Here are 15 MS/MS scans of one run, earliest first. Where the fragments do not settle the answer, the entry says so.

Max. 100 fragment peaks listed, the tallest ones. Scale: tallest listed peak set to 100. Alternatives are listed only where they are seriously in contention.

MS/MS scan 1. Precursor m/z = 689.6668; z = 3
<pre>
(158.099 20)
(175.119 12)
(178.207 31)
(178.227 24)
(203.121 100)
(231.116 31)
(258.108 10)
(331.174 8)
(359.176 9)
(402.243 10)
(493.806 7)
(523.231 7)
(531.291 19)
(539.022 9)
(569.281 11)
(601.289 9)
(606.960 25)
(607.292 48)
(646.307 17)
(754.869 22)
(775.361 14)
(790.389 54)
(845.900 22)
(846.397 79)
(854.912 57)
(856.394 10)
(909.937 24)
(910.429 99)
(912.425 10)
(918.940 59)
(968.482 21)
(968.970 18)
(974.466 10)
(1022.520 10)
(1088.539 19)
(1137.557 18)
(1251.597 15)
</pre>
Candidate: MVQEAEKYK(gg)AEDEVQR
Confidence in the match: moderate
Alternative assignments: MVQEAEK(gg)YKAEDEVQR (very weak)
From protein: Heat shock 70 kDa protein 1A (HSPA1A, P0DMV8) | Protein positions: 518-533
Identified fragments for the first candidate: 175.119 [y1] | 203.121 [a2] | 231.116 [b2] | 258.108 [internal QE] | 359.176 [b3] | 402.243 [y3] | 531.291 [y4] | 646.307 [y5] | 754.869 [y11 2+] | 775.361 [y6] | 790.389 [y12 2+] | 845.900 [y13-H2O 2+] | 846.397 [y7] | 854.912 [y13 2+] | 909.937 [y14-H2O 2+] | 910.429 [y14-NH3 2+] | 918.940 [y14 2+] | 968.482 [y15 2+] | 1088.539 [y8] | 1251.597 [y9]

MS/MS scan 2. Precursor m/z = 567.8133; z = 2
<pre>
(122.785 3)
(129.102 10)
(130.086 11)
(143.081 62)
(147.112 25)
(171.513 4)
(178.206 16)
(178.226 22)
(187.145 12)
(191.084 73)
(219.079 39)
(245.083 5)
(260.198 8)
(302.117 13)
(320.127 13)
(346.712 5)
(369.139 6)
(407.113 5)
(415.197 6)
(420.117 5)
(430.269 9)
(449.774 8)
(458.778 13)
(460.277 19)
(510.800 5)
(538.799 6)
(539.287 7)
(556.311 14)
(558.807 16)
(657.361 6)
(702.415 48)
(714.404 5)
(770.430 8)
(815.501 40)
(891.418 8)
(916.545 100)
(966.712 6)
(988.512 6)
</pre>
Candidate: SMTLK(gg)EAIK
Confidence in the match: very strong
Alternative assignments: n/a
Theoretical neutral mass: 1133.6114 Da | Error: +0.5 ppm | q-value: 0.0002 | From protein: Proteasome subunit alpha type-5 (PSMA5, P28066) | Protein positions: 188-196
Identified fragments: 129.102 [y1-H2O] | 130.086 [y1-NH3] | 147.112 [y1] | 191.084 [a2] | 219.079 [b2] | 260.198 [y2] | 302.117 [b3-H2O] | 320.127 [b3] | 415.197 [b4-H2O] | 449.774 [y7-H2O 2+] | 458.778 [y7 2+] | 460.277 [y4] | 556.311 [internal LK(gg)EA] | 558.807 [p-H2O 2+] | 702.415 [y5] | 815.501 [y6] | 916.545 [y7] | 988.512 [b8]

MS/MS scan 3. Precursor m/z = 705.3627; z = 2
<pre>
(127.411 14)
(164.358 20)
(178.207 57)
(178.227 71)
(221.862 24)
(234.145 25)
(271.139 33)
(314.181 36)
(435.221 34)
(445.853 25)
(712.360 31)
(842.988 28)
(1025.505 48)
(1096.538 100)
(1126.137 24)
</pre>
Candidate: AK(gg)AWQYLSNSK
Confidence in the match: strong
Alternative assignments: n/a
Theoretical neutral mass: 1408.7099 Da | Error: +0.7 ppm | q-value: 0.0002 | From protein: TBC1 domain family member 10B (TBC1D10B, Q4KMP7) | Protein positions: 367-377
Identified fragments: 234.145 [y2] | 314.181 [b2] | 435.221 [y4] | 1025.505 [y8] | 1096.538 [y9]

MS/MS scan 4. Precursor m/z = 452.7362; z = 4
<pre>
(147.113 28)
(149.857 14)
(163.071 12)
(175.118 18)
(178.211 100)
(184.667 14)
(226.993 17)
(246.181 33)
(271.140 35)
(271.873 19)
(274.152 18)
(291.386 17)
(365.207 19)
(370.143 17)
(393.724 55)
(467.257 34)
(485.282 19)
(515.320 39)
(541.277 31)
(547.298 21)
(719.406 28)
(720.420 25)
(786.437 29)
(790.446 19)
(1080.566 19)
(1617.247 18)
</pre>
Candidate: LK(gg)EENFFGPKEEVK
Confidence in the match: strong
Alternative assignments: n/a
Theoretical neutral mass: 1806.9152 Da | Error: +0.3 ppm | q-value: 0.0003 | From protein: Insulin-like growth factor 2 mRNA-binding protein 1 (IGF2BP1, Q9NZI8) | Protein positions: 474-487
Identified fragments: 147.113 [y1] | 246.181 [y2] | 365.207 [y6 2+] | 393.724 [y7 2+] | 467.257 [y8 2+] | 786.437 [y7] | 1080.566 [y9]

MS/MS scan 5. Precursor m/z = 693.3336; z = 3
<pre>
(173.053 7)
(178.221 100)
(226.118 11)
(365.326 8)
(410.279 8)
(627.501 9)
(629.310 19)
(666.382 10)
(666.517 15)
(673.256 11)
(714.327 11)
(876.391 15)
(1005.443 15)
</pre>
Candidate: DKVSSK(gg)NSLESYAFNM(ox)K
Confidence in the match: very weak
Alternative assignments: DK(gg)VSSKNSLESYAFNM(ox)K (very weak)
Identified fragments for the first candidate: 226.118 [b2-H2O] | 876.391 [y7] | 1005.443 [y8]

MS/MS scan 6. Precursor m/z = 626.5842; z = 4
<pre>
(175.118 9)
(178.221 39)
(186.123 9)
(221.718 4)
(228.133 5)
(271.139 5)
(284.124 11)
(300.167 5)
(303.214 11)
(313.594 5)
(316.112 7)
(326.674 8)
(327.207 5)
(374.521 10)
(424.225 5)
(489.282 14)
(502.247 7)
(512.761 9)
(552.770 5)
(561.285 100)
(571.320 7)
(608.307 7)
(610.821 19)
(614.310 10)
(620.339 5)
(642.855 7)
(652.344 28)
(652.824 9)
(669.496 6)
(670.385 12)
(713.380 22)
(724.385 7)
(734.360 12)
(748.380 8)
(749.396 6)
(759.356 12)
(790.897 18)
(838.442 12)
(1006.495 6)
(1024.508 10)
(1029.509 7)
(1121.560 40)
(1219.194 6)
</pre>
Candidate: GKEDALVTK(gg)NLVPGESVYGEKR
Confidence in the match: strong
Alternative assignments: n/a
Theoretical neutral mass: 2502.3078 Da | Error: -0.0 ppm | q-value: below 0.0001 | From protein: rRNA 2'-O-methyltransferase fibrillarin (FBL, P22087) | Protein positions: 101-122
Identified fragments: 175.118 [y1] | 186.123 [b2] | 228.133 [internal NL] | 284.124 [internal PGE] | 303.214 [y2] | 316.112 [internal EDA] | 326.674 [y5 2+] | 374.521 [y10 3+] | 489.282 [y4] | 512.761 [y9 2+] | 552.770 [y10-NH3 2+] | 561.285 [y10 2+] | 571.320 [internal TK(gg)NL] | 610.821 [y11 2+] | 614.310 [b6] | 652.344 [y5] | 713.380 [b7] | 724.385 [y13 2+] | 734.360 [b20 3+] | 838.442 [y7] | 1006.495 [y9-H2O] | 1024.508 [y9] | 1121.560 [y10]

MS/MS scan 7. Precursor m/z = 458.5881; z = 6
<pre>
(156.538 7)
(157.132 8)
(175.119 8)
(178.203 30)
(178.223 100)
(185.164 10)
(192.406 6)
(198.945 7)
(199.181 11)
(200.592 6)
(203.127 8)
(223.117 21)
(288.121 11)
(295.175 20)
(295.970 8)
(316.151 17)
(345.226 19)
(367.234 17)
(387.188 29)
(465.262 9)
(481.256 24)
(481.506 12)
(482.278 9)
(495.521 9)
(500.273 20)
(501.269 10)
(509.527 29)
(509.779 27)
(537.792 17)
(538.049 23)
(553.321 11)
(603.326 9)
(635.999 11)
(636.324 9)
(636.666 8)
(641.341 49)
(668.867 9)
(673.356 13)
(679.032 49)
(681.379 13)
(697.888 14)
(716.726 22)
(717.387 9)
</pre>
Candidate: VTDAIVLLDREQGGK(gg)DKLQAHGIR
Confidence in the match: weak
Alternative assignments: VTDAIVLLDREQGGKDK(gg)LQAHGIR (weak)
From protein: Uridine 5'-monophosphate synthase (UMPS, P11172) | Protein positions: 146-169
Identified fragments for the first candidate: 175.119 [y1] | 288.121 [internal TDA] | 316.151 [b3] | 345.226 [y3] | 387.188 [b4] | 465.262 [y12 3+] | 482.278 [y4] | 500.273 [b5] | 553.321 [y5] | 641.341 [y16 3+] | 679.032 [y17 3+] | 681.379 [y6] | 716.726 [y18 3+]

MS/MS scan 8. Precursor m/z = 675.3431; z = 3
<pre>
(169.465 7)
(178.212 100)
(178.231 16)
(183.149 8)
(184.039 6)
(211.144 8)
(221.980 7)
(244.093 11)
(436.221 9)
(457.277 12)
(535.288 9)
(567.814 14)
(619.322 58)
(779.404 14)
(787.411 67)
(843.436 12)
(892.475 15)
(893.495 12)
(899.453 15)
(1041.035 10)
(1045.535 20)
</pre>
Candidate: (pyro)-QNLPLSSGK(gg)SQPAPAEFR
Confidence in the match: weak
Alternative assignments: n/a
Identified fragments: 436.221 [b4] | 619.322 [y5] | 787.411 [y7] | 843.436 [y15 2+]

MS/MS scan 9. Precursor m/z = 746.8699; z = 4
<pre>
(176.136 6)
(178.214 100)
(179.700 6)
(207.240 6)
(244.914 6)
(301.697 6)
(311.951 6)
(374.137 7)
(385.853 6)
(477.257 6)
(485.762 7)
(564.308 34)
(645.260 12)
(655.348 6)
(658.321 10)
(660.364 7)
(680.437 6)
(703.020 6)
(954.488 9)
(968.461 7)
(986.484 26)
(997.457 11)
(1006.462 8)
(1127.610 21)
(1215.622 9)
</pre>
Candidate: ATESGAQSAPLPM(ox)EGVDISPK(gg)QDEGVLK
Confidence in the match: weak
Alternative assignments: n/a
Identified fragments: 374.137 [internal PM(ox)E] | 564.308 [y9 2+] | 655.348 [y11-H2O 2+] | 660.364 [y6] | 954.488 [y17-CH4SO 2+] | 986.484 [y17 2+] | 1127.610 [y9]

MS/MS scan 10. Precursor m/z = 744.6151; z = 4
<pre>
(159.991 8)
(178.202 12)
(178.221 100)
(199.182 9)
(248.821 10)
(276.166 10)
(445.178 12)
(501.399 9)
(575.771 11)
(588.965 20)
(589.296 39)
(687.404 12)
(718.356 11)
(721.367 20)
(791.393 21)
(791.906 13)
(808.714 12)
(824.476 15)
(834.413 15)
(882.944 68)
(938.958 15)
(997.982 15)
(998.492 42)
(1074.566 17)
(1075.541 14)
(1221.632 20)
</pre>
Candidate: FKPAYNPYTEPSMEVFSYHQGLK(gg)K
Confidence in the match: strong
Alternative assignments: n/a
Theoretical neutral mass: 2974.4324 Da | Error: -0.4 ppm | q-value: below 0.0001 | From protein: Phenylalanine--tRNA ligase alpha subunit (FARSA, Q9Y285) | Protein positions: 405-428
Identified fragments: 276.166 [b2] | 588.965 [y14 3+] | 589.296 [y14 3+ 13C] | 687.404 [y5] | 721.367 [b6] | 824.476 [y6] | 834.413 [y13 2+] | 882.944 [y14 2+] | 938.958 [y15-NH3 2+] | 997.982 [y16 2+] | 1074.566 [y8] | 1221.632 [y9]

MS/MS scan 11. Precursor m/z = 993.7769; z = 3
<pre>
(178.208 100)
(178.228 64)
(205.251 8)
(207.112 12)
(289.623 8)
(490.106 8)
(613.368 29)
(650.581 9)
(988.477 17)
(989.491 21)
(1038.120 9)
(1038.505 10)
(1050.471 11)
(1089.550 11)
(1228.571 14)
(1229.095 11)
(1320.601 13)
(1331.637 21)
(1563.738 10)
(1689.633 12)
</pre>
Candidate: AYC(cam)EGC(cam)YVATLEK(gg)C(cam)ATC(cam)SQPILDR
Confidence in the match: strong
Alternative assignments: n/a
Theoretical neutral mass: 2978.3031 Da | Error: +1.9 ppm | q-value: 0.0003 | From protein: Thyroid receptor-interacting protein 6 (TRIP6, Q15654) | Protein positions: 326-349
Identified fragments: 207.112 [a2] | 613.368 [y5] | 988.477 [y8] | 1038.505 [y17 2+] | 1089.550 [y9] | 1228.571 [y20 2+] | 1320.601 [y11]

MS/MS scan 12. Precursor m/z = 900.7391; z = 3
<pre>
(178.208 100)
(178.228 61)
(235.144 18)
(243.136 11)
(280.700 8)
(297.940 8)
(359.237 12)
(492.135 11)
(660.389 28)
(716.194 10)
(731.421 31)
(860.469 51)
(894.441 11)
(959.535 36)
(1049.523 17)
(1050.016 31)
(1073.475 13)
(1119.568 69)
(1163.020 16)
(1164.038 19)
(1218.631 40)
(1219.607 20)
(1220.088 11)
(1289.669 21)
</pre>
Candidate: C(cam)TDDFNGAQC(cam)K(gg)AVC(cam)VEAGMIALR
Confidence in the match: strong
Alternative assignments: n/a
Theoretical neutral mass: 2699.1924 Da | Error: +1.1 ppm | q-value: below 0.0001 | From protein: 26S proteasome regulatory subunit 6A (PSMC3, P17980) | Protein positions: 387-409
Identified fragments: 359.237 [y3] | 492.135 [b4] | 660.389 [y6] | 731.421 [y7] | 860.469 [y8] | 959.535 [y9] | 1119.568 [y10] | 1218.631 [y11] | 1220.088 [y21 2+] | 1289.669 [y12]

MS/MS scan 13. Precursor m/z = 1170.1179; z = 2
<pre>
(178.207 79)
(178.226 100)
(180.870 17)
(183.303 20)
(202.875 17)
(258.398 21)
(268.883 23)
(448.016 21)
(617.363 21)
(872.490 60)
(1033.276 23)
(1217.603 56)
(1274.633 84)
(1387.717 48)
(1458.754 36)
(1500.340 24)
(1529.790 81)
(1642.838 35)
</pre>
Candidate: YVASYLLAALGGNSSPSAK(gg)DIK
Confidence in the match: moderate
Alternative assignments: YVASYLLAALGGNSSPSAKDIK(gg) (very weak)
From protein: Large ribosomal subunit protein P2 (RPLP2, P05387) | Protein positions: 3-24
Identified fragments for the first candidate: 617.363 [y4] | 872.490 [y7] | 1217.603 [y11] | 1274.633 [y12] | 1387.717 [y13] | 1458.754 [y14] | 1529.790 [y15]

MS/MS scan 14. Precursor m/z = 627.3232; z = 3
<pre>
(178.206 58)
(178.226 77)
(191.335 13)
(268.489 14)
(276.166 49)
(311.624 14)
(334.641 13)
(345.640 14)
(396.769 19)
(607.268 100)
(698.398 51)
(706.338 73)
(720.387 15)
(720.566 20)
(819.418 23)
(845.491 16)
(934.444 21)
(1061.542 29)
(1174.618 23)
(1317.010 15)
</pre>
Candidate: K(gg)VGWIFTDLVSEDTR
Confidence in the match: strong
Alternative assignments: n/a
Theoretical neutral mass: 1878.9476 Da | Error: +0.1 ppm | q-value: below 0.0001 | From protein: Nuclear protein localization protein 4 homolog (NPLOC4, Q8TAT6) | Protein positions: 307-321
Identified fragments: 276.166 [y2] | 607.268 [y5] | 698.398 [b5] | 706.338 [y6] | 819.418 [y7] | 934.444 [y8] | 1061.542 [b8] | 1174.618 [b9]

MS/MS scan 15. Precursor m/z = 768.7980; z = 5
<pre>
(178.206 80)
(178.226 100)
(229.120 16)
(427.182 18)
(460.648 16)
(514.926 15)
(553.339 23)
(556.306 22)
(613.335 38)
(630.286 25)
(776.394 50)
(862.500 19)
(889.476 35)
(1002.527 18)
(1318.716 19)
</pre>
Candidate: ESVELPLTHPEYYEEMGIKPPK(gg)GVILYGPPGTGK
Confidence in the match: weak
Alternative assignments: ESVELPLTHPEYYEEMGIK(gg)PPKGVILYGPPGTGK (very weak)
Identified fragments for the first candidate: 427.182 [b4-H2O] | 556.306 [y6] | 613.335 [y7] | 776.394 [y8] | 889.476 [y9]

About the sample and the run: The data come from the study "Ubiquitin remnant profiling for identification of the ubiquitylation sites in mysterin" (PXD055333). The specimen is from Homo sapiens. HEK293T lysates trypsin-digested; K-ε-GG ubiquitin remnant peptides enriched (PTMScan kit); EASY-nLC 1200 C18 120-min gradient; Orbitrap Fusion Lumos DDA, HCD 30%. The sample: strain: HEK293T; material: cells; genotype: mysterin ATPase mutant (K2426A/K2775A) overexpression; extract: K-ε-GG ubiquitin remnant peptide enrichment. Digestion protease: trypsin. Fragmentation was carried out by HCD, with Orbitrap Fusion Lumos as the instrument.